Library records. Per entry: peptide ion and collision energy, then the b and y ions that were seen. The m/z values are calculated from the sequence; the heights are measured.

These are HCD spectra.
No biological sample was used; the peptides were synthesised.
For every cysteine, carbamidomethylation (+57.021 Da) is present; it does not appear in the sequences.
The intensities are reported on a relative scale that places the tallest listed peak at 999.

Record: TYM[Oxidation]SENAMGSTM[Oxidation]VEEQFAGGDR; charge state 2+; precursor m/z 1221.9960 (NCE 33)
175.119 737 y1
404.189 826 y4
412.154 305 b3
475.226 999 y5
622.294 799 y6
750.353 530 y7
879.396 681 y8
1008.438 724 y9
1107.506 604 y10
1499.643 518 y14
1630.684 440 y15

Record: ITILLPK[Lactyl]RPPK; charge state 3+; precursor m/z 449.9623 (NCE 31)
147.113 425 y1
171.113 118 y3 2+
215.139 648 b2
244.166 157 y2
249.163 90 y4 2+
328.223 319 b3
341.218 31 y3
349.221 9 y5 2+
397.748 879 y6 2+
426.284 15 b7 2+
441.307 75 b4
454.290 600 y7 2+
497.319 26 y4
510.832 104 y8 2+
567.374 373 y9 2+
617.898 132 y10 2+
697.436 91 y5
794.488 999 y6
907.572 210 y7
1020.656 104 y8

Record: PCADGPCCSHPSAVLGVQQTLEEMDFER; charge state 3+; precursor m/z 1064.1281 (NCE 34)
175.119 939 y1
258.091 999 b2
444.155 568 b4
451.230 894 y3
566.257 276 y4
697.297 405 y5
699.255 406 b13 2+
826.340 736 y6
833.842 224 b16 2+
955.383 372 y7
1068.467 514 y8
1142.381 314 b10
1169.514 799 y9
1297.573 629 y10
1425.631 466 y11
1581.721 639 y13

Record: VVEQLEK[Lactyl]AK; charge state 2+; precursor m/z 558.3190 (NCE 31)
147.113 209 y1
199.144 779 b2
218.150 168 y2
328.187 86 b3
330.700 25 y5 2+
394.729 16 y6 2+
418.266 370 y3
456.245 39 b4
459.251 38 y7 2+
485.266 30 b8 2+
508.785 30 y8 2+
547.309 388 y4
569.329 17 b5
660.393 444 y5
698.372 11 b6
788.451 302 y6
917.494 999 y7
1016.562 171 y8

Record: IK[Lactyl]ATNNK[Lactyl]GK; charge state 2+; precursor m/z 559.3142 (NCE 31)
147.113 47 y1
204.134 91 y2
314.207 376 b2
385.245 93 b3
402.714 2 y7 2+
404.250 93 y3
457.751 3 b7 2+
486.292 5 b4
502.772 202 y8 2+
518.293 44 y4
632.336 94 y5
714.378 7 b6
733.384 281 y6
804.421 999 y7
914.494 5 b7
971.516 3 b8
1004.537 197 y8

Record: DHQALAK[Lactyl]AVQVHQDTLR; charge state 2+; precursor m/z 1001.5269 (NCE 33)
175.119 211 y1
253.093 915 b2
381.152 877 b3
389.251 305 y3
452.189 999 b4
504.278 165 y4
565.273 400 b5
632.336 185 y5
636.310 340 b6
769.395 391 y6
836.426 293 b7
868.464 191 y7
907.463 165 b8
944.013 100 y16 2+
996.522 575 y8
1006.532 140 b9
1095.591 446 y9
1134.590 139 b10
1166.628 705 y10
1366.744 719 y11
1437.781 903 y12
1498.776 99 b13
1550.865 519 y13
1621.902 456 y14
1749.961 140 y15

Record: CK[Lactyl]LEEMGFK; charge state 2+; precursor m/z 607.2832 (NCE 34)
147.113 231 y1
294.181 173 y2
351.203 332 y3
474.238 17 b3
482.243 347 y4
527.268 24 y8 2+
611.286 231 y5
740.328 496 y6
853.412 999 y7
1053.529 132 y8

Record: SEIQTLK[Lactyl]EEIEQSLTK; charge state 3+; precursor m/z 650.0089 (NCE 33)
147.113 974 y1
217.082 583 b2
248.160 272 y2
330.166 999 b3
361.245 116 y3
448.277 287 y4
458.225 355 b4
559.272 167 b5
576.335 260 y5
638.835 47 y10 2+
672.356 146 b6
705.378 839 y6
818.462 512 y7
872.472 32 b7
947.504 371 y8
1076.547 429 y9
1130.558 35 b9
1276.663 115 y10

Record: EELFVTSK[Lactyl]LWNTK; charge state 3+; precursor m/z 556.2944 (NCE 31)
147.113 286 y1
248.160 261 y2
259.092 314 b2
331.187 105 y5 2+
362.203 358 y3
372.177 64 b3
548.283 999 y4
574.819 261 y9 2+
618.313 242 b5
661.367 190 y5
719.361 32 b6
861.483 77 y6
948.515 18 y7
1006.509 201 b8
1049.563 97 y8